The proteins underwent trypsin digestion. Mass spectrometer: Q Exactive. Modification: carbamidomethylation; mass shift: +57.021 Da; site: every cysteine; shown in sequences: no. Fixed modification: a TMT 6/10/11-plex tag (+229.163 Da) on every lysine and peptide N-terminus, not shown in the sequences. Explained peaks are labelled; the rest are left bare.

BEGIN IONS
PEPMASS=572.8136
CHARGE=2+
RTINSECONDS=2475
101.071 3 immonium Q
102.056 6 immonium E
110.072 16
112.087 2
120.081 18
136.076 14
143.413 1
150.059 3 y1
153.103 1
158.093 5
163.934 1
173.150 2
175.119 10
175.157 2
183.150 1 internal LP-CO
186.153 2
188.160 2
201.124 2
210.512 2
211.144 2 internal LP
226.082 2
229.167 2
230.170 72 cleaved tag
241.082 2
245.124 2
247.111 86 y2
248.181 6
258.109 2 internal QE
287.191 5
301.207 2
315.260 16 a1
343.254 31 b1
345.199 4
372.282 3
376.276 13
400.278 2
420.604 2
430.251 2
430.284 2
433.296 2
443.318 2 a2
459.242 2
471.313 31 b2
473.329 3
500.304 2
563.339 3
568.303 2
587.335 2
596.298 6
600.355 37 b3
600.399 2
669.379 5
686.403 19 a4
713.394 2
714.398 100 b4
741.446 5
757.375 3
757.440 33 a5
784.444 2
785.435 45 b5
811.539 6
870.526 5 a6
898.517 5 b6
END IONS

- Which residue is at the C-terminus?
  Methionine, M.

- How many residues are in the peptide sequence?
  Residue count: 8.

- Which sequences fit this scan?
  IQENALPM
Probability correct: 99%

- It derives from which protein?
  RNA helicase (ddx19a, B3DFU8), residues 110 to 117.